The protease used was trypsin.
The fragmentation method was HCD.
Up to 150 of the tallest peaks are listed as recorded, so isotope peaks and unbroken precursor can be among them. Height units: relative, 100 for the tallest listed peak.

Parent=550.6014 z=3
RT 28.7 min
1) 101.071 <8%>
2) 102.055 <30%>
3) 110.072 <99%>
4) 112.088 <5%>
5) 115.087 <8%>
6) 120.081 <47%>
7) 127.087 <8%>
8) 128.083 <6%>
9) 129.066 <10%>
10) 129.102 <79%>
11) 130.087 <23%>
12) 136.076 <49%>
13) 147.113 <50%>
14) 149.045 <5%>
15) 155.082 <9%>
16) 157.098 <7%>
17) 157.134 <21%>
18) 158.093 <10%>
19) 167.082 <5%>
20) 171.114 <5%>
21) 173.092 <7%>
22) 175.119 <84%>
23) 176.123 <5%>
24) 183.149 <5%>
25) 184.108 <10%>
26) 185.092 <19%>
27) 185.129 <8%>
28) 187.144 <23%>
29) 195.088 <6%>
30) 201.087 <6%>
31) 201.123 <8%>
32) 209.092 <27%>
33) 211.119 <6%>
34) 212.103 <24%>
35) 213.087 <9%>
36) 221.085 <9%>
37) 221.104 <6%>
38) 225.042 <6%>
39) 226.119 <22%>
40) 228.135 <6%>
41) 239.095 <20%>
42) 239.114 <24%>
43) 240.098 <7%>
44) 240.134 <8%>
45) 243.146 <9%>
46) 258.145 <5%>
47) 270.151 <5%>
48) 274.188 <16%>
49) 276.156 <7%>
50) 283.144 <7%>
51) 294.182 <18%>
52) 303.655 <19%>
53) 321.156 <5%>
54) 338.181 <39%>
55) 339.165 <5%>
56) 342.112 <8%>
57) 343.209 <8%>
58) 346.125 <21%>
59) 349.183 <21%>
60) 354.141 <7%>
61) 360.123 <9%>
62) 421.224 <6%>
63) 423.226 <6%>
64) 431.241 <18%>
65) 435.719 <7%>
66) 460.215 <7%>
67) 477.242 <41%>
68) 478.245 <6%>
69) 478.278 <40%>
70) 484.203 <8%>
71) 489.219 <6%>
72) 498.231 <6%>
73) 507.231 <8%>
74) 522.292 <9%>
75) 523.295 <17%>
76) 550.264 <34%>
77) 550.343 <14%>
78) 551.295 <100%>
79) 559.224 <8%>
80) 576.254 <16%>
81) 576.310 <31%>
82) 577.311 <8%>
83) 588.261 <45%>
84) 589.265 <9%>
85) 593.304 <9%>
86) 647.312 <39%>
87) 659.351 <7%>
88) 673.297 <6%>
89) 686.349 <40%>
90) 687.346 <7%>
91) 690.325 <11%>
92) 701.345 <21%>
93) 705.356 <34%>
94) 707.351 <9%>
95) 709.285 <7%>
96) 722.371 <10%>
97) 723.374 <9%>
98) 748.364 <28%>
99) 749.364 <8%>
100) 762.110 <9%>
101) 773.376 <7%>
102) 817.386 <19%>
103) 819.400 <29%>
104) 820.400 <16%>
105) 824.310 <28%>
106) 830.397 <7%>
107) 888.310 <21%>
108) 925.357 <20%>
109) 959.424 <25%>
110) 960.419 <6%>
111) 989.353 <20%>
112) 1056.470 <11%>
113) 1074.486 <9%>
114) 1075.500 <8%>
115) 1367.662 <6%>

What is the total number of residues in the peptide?
Peptide length = 14 residues.

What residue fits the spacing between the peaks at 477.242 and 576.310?
The residue matching the gap of 99.068 is valine (V), residue mass 99.068.

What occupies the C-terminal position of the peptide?
Arginine [R].

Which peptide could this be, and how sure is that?
ALSRQ[Deamidated]EMQEVQSSR, 0.95

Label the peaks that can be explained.
175.119: y1 | 349.183: y3 | 477.242: y4 | 576.310: y5 | 705.356: y6 | 185.129: b2 | 686.349: b6 | 817.386: b7 | 1074.486: b9 | 158.093: y1-NH3 | 460.215: y4-NH3 | 270.151: b5-H2O^2 | 1056.470: b9-H2O | 157.134: a2 | 101.071: Q immonium | 102.055: E immonium | 112.088: R-NH3 immonium | 176.123: y1+i | 478.245: y4+i | 577.311: y5+i

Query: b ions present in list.
b2, b6, b7 and b9.

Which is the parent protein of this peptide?
Heterogeneous nuclear ribonucleoproteins A2/B1 (HNRNPA2B1, P22626, Homo sapiens), residues 187 to 200.

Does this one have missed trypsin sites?
The enzyme failed to cut after R4, giving a count of 1.